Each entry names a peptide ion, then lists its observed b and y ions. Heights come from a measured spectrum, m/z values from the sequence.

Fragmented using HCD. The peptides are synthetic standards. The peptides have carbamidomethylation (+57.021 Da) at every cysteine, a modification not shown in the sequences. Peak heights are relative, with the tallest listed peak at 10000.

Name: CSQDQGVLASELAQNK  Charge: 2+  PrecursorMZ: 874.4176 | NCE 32
147.113   1003 (y1+)
248.070   3606 (b2+)
261.156   4729 (y2+)
376.129   3271 (b3+)
389.214   3140 (y3+)
460.251   6328 (y4+)
491.155   5073 (b4+)
573.336   3848 (y5+)
619.214   1261 (b5+)
676.236   1014 (b6+)
702.378   1863 (y6+)
750.886   150 (y14++)
775.304   1295 (b7+)
789.410   6445 (y7+)
860.447   7490 (y8+)
888.388   691 (b8+)
959.425   401 (b9+)
973.531   10000 (y9+)
1072.600   1823 (y10+)
1129.621   5933 (y11+)
1257.680   1283 (y12+)
1288.584   151 (b12+)
1372.707   2156 (y13+)
1500.765   220 (y14+)

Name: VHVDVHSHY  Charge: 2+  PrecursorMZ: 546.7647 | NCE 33
182.081   2168 (y1+)
237.135   10000 (b2+)
319.140   3899 (y2+)
336.203   1008 (b3+)
406.172   2386 (y3+)
451.230   2783 (b4+)
497.230   1843 (y8++)
543.231   941 (y4+)

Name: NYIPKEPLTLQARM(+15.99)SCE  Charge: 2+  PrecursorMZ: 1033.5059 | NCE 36
278.114   10000 (b2+)
308.091   334 (y2+)
391.198   4119 (b3+)
505.723   190 (y8++)
698.260   214 (y5+)
745.388   316 (b6+)
769.297   451 (y6+)
838.411   804 (y14++)
897.355   468 (y7+)
1010.439   440 (y8+)
1111.487   609 (y9+)
1224.571   245 (y10+)
1321.624   2812 (y11+)
1450.667   478 (y12+)
1578.761   210 (y13+)
1675.814   877 (y14+)

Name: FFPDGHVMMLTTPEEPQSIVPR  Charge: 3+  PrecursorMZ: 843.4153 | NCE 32
175.119   637 (y1+)
272.172   2825 (y2+)
295.144   708 (b2+)
371.240   2224 (y3+)
398.737   2024 (y7++)
484.324   999 (y4+)
571.356   2043 (y5+)
576.306   2042 (y10++)
699.415   1245 (y6+)
796.468   10000 (y7+)
800.373   604 (b7+)
925.510   1980 (y8+)
931.413   1244 (b8+)
1054.553   1309 (y9+)
1062.454   506 (b9+)
1151.605   7212 (y10+)
1175.538   528 (b10+)
1177.563   499 (b21++)

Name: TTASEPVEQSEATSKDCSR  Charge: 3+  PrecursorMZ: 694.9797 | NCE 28
203.103   1364 (b2+)
262.151   14 (y2+)
274.140   167 (b3+)
361.172   289 (b4+)
422.182   231 (y3+)
427.195   100 (y7++)
462.714   63 (y8++)
490.214   325 (b5+)
537.209   177 (y4+)
570.751   136 (y10++)
634.780   262 (y11++)
665.304   83 (y5+)
699.302   668 (y12++)
748.836   314 (y13++)
752.336   191 (y6+)
797.362   10000 (y14++)
853.383   597 (y7+)
861.884   1137 (y15++)
905.400   3247 (y16++)
924.420   254 (y8+)
940.918   4551 (y17++)
991.442   181 (y18++)
1053.463   125 (y9+)
1140.495   252 (y10+)
1268.554   109 (y11+)
1397.596   73 (y12+)

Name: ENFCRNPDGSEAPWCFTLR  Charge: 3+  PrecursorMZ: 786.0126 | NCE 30
175.119   1063 (y1+)
244.093   1375 (b2+)
490.245   4114 (y7++)
517.211   330 (b8++)
525.763   709 (y8++)
536.319   997 (y4+)
589.238   216 (b10++)
689.278   387 (b12++)
696.350   2874 (y5+)
821.336   1316 (b6+)
882.429   2339 (y6+)
979.482   10000 (y7+)
983.438   751 (y16++)
1033.416   804 (b8+)
1050.519   2152 (y8+)
1056.973   689 (y17++)
1179.562   363 (y9+)
1306.512   1350 (b11+)
1323.615   737 (y11+)
1377.549   928 (b12+)

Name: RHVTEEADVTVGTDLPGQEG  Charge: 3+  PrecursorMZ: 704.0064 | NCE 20
205.082   2174 (y2+)
469.720   2468 (b8++)
487.215   10000 (y5+)
519.254   5059 (b9++)
569.778   4268 (b10++)
600.299   1736 (y6+)
647.823   4907 (b12++)
755.860   7822 (b14++)
812.402   8394 (b15++)
860.929   1703 (b16++)
889.439   2218 (b17++)
938.433   5239 (b8+)
953.469   7192 (b18++)
972.463   3059 (y10+)
1037.501   2428 (b9+)
1623.797   1272 (b15+)

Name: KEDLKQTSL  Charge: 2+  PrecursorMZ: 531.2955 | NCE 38
132.102   5021 (y1+)
219.134   10000 (y2+)
258.145   3480 (b2+)
307.679   567 (b5++)
320.182   1328 (y3+)
371.708   624 (b6++)
373.172   4537 (b3+)
422.232   1332 (b7++)
448.240   2313 (y4+)
465.748   1043 (b8++)
486.256   7564 (b4+)
576.335   4208 (y5+)
614.351   5484 (b5+)
689.419   1515 (y6+)
742.409   1572 (b6+)
804.446   1937 (y7+)
843.457   1121 (b7+)
930.489   496 (b8+)
933.489   1718 (y8+)

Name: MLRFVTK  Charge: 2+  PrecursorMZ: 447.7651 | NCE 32
147.113   9585 (y1+)
245.132   917 (b2+)
248.160   6792 (y2+)
274.654   440 (b4++)
324.189   303 (b5++)
325.703   81 (y5++)
347.229   338 (y3+)
374.712   606 (b6++)
382.245   806 (y6++)
401.233   4370 (b3+)
494.297   627 (y4+)
548.301   4932 (b4+)
647.370   10000 (b5+)
650.398   2588 (y5+)
748.417   5386 (b6+)
763.482   2812 (y6+)